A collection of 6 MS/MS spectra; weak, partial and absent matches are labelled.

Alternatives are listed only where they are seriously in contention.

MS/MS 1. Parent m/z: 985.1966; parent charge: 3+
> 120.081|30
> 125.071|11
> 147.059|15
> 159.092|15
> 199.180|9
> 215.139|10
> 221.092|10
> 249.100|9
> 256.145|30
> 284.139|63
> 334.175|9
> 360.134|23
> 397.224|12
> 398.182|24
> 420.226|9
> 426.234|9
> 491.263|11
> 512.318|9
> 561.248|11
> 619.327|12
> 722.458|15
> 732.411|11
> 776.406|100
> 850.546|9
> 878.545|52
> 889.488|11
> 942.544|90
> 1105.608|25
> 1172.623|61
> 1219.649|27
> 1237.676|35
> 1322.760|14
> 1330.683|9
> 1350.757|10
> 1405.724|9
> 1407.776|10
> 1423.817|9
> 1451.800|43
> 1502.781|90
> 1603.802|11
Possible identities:
#1 IIREPIGVC[+71.0371]GQITPWNYPLLQASWK (high)
Precursor neutral mass: 2952.568 Da
Peak annotations: {"W immonium": 159.092, "a2": 199.180, "IT internal": 215.139, "PW-CO internal": 256.145, "PW internal": 284.139, "C[+71.0371]GQ internal": 360.134, "PWN internal": 398.182, "y3": 420.226, "y4": 491.263, "b4": 512.318, "PWNY internal": 561.248, "y5": 619.327, "b6": 722.458, "y6": 732.411, "b8": 878.545, "y8": 942.544, "y9": 1105.608, "y10": 1219.649, "b11": 1237.676, "a12": 1322.760, "b12": 1350.757, "y11": 1405.724, "a13": 1423.817, "b13": 1451.800, "y12": 1502.781}

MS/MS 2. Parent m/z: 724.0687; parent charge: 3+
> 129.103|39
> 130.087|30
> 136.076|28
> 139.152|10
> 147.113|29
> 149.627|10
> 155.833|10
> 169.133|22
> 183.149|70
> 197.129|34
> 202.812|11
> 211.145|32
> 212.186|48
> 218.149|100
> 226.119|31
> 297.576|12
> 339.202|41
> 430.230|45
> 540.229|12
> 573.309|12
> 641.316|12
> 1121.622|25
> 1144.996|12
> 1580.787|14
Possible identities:
#1 VPIQYALTYPDRLPLPDAK (high)
Chemical formula: C102H160N24O28
Calculated monoisotopic mass: 2169.1834 Da
Precursor error: +0.4 ppm
Intensity explained: 72%
Precursor neutral mass: 2169.184 Da
Peak annotations: {"y1-H2O": 129.103, "y1-NH3": 130.087, "Y immonium": 136.076, "y1": 147.113, "a2": 169.133, "PI-CO internal": 183.149, "b2": 197.129, "PI internal": 211.145, "y2": 218.149, "PIQ internal": 339.202, "y4": 430.230, "y10": 1121.622}

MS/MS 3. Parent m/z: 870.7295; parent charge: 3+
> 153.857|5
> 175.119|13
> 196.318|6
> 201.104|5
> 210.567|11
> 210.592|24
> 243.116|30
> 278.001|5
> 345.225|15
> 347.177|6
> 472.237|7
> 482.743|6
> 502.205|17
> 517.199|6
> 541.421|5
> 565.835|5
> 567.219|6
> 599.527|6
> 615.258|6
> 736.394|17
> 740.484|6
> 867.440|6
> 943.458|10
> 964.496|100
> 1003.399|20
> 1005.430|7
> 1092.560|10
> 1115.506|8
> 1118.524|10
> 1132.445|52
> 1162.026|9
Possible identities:
#1 RYGHNEMDEPSTTQPMLYDAVR (high)
Chemical formula: C110H168N32O38S2
Calculated monoisotopic mass: 2609.1639 Da
Precursor error: +1.1 ppm
Intensity explained: 60%
Precursor neutral mass: 2609.167 Da
Peak annotations: {"y1": 175.119, "y3": 345.225, "y8++": 482.743, "b8++": 502.205, "b10++": 615.258, "y6": 736.394, "y7": 867.440, "y8": 964.496, "b8": 1003.399, "y9": 1092.560, "b9": 1132.445}

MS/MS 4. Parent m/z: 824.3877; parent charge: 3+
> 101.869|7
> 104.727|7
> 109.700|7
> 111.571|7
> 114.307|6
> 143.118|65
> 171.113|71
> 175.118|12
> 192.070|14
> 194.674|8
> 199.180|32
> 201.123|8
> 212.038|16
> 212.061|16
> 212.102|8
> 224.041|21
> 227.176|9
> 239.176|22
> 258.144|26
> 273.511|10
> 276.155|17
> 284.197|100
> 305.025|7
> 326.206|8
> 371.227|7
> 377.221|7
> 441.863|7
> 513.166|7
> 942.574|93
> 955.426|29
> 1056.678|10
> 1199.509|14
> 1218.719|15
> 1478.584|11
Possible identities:
#1 GIILSGGPNSVYDENSFRC[+71.0371]DEK (low)
Precursor neutral mass: 2470.141 Da
Peak annotations: {"a2": 143.118, "b2": 171.113, "II-CO internal": 199.180, "LS internal": 201.123, "PN internal": 212.102, "II internal": 227.176, "y2-H2O": 258.144, "y2": 276.155, "b3": 284.197, "ILSG internal": 371.227, "y7": 955.426}

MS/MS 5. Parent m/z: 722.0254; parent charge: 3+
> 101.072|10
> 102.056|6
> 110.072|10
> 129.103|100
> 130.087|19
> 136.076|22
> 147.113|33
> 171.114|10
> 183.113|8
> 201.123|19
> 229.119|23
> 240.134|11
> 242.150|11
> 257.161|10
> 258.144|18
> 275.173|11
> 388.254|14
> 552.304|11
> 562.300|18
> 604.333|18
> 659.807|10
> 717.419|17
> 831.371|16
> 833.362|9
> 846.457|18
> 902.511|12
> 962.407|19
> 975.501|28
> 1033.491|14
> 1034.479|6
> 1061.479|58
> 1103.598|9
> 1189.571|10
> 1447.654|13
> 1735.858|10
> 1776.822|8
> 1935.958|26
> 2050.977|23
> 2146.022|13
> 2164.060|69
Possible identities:
#1 LDAEMRDMVKEEISELQK (very high)
Chemical formula: C90H154N24O33S2
Calculated monoisotopic mass: 2163.0552 Da
Precursor error: -0.4 ppm
Intensity explained: 83%
Precursor neutral mass: 2163.054 Da
Peak annotations: {"Q immonium": 101.072, "E immonium": 102.056, "y1-H2O": 129.103, "y1-NH3": 130.087, "y1": 147.113, "a2": 201.123, "b2": 229.119, "LQ internal": 242.150, "y2-H2O": 257.161, "y2-NH3": 258.144, "y2": 275.173, "y3": 388.254, "y9++": 552.304, "y5": 604.333, "b11++": 659.807, "y6": 717.419, "b7": 831.371, "y7": 846.457, "b8": 962.407, "y8": 975.501, "b9": 1061.479, "y9": 1103.598, "b10": 1189.571, "b12": 1447.654, "y14": 1735.858, "b15": 1776.822, "y16": 1935.958, "y17": 2050.977, "parent": 2164.060}

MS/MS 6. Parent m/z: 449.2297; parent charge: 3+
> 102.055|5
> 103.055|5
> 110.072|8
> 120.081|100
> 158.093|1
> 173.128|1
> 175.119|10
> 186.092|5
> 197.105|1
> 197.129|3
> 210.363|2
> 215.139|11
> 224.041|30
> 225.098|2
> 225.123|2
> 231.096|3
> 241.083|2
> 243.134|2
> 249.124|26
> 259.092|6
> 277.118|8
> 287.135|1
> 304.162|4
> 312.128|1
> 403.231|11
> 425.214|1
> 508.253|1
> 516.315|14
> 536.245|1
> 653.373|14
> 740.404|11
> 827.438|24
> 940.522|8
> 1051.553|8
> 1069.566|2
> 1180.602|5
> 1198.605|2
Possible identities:
#1 FEELSSHLVER (very high)
Chemical formula: C59H92N16O20
Calculated monoisotopic mass: 1344.6674 Da
Precursor error: -0.1 ppm
Intensity explained: 85%
Precursor neutral mass: 1344.667 Da
Peak annotations: {"E immonium": 102.055, "H immonium": 110.072, "F immonium": 120.081, "y1-NH3": 158.093, "y1": 175.119, "SH-CO internal": 197.105, "EL-CO internal": 215.139, "SH internal": 225.098, "EL-H2O internal": 225.123, "EE-CO internal": 231.096, "EE-H2O internal": 241.083, "EL internal": 243.134, "a2": 249.124, "EE internal": 259.092, "b2": 277.118, "y2-NH3": 287.135, "y2": 304.162, "y3": 403.231, "LSSH internal": 425.214, "y4": 516.315, "y5": 653.373, "y6": 740.404, "y7": 827.438, "y8": 940.522, "y9-H2O": 1051.553, "y9": 1069.566, "y10-H2O": 1180.602, "y10": 1198.605}

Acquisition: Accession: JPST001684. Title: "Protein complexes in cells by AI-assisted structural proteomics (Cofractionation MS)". The biological material was derived from Bacillus subtilis subsp. subtilis str. 168. Cleaved with trypsin. Analysis was carried out on Q Exactive.